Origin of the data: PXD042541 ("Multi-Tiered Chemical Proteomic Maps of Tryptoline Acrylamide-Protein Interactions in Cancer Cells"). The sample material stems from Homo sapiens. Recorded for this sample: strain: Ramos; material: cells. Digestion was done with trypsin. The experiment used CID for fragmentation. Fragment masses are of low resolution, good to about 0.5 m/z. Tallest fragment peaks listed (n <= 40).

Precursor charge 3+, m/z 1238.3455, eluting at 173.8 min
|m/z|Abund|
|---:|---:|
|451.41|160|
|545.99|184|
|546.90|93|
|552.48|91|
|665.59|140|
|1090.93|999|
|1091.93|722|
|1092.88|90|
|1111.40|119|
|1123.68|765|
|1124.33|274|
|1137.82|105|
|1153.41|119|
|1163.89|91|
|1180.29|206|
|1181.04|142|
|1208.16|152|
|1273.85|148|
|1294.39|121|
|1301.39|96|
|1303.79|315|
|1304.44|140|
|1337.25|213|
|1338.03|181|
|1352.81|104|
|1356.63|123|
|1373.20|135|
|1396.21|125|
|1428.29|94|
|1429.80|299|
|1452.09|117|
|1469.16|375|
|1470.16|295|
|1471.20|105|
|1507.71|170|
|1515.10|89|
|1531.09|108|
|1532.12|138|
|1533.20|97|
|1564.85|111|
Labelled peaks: 451.41: y1; 552.48: y2; 665.59: y3; 1090.93: y7; 545.99: y7++; 1273.85: y9-NH3; 1532.12: y12-H2O; 1091.93: y7 M+1; 1533.20: y12-H2O M+1
Match: EATTLANGVLASLNLPAAIEDVSGDTVPQSILTK[TMTpro]
Estimated confidence: 60%
Close rivals: another sequence or form - 40%
Precursor neutral mass: 3712.015 Da